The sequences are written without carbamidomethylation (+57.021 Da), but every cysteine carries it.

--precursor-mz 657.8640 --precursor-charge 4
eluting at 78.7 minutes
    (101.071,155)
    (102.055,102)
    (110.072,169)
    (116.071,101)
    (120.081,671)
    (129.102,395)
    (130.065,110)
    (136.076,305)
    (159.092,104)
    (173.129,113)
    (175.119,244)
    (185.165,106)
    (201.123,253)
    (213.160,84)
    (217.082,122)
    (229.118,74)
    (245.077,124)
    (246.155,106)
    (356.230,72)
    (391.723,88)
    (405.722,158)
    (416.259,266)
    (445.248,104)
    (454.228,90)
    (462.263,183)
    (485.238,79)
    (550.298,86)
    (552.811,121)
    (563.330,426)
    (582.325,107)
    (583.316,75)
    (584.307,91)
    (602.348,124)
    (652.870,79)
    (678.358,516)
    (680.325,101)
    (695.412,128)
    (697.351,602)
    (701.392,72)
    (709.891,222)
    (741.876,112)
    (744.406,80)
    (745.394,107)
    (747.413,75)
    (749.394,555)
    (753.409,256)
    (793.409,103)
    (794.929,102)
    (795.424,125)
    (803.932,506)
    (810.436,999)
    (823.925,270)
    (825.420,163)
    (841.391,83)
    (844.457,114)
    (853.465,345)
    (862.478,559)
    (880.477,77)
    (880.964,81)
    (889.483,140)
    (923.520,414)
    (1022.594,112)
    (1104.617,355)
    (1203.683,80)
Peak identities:
imm(Q)	101.071
imm(E)	102.055
imm(F)	120.081
y1	175.119
a2	201.123
internal-DT	217.082
b2	229.118
y2	246.155
b7++	405.722
y4	416.259
internal-PQN(deam)L	454.228
b8++	462.263
y5	563.330
b5	582.325
y6	678.358
b6-NH3	680.325
b6	697.351
y7	749.394
y14++	753.409
b7-NH3	793.409
b7	810.436
y16++	853.465
y8	862.478
b8	923.520
Call: DLKPQN(deam)LLISDTGELKLADFGLAR (more likely than not); or DLKPQ(deam)NLLISDTGELKLADFGLAR (less likely)
Positional isomers that this scan does not fully resolve.
Organism: Homo sapiens; Neutral mass: 2627.427 Da

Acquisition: Sample: Homo sapiens. Proteins were digested with trypsin. The peptide ions were fragmented by HCD.